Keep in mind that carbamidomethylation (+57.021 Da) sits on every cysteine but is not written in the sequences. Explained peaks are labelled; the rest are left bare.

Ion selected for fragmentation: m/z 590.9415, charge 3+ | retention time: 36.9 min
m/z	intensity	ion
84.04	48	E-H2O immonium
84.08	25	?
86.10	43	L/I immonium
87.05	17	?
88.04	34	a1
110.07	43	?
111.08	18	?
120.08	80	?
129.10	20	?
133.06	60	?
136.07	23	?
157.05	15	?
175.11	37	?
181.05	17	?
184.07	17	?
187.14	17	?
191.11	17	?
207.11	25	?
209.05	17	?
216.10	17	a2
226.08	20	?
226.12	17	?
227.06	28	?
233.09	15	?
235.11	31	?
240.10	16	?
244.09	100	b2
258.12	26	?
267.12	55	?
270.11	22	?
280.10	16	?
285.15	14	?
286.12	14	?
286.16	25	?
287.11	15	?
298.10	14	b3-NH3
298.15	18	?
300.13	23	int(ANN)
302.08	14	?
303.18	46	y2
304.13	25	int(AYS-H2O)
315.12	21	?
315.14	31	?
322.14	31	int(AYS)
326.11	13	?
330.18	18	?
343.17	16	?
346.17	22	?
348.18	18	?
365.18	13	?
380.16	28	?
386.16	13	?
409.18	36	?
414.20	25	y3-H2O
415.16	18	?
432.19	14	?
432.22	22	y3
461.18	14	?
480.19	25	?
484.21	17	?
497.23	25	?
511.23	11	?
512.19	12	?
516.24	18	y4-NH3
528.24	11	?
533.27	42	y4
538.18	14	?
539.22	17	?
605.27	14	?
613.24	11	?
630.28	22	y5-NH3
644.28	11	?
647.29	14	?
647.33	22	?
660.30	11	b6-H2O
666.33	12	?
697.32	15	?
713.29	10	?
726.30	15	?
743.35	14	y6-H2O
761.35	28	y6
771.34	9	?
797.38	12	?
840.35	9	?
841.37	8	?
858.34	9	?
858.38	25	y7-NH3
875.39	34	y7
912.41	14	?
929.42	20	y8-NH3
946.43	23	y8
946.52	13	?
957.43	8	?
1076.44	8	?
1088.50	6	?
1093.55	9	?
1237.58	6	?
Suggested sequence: DQAYSLFANNNTEQR
Certainty: firm
Lower-ranked matches: none close
Formula: C74H111N23O28
Theoretical neutral mass: 1769.7969 Da
Mass error: +3.3 ppm
Intensity explained: 32%
Bonds covered: 7 of 14
Observed mass: 1769.803 Da
Residues whose order the peaks leave open: D1-Q2, A3-F7, Q14-R15

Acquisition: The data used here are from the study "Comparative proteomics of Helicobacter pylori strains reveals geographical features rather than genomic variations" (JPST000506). Sample details: organism: Helicobacter pylori. Digestion was done with trypsin.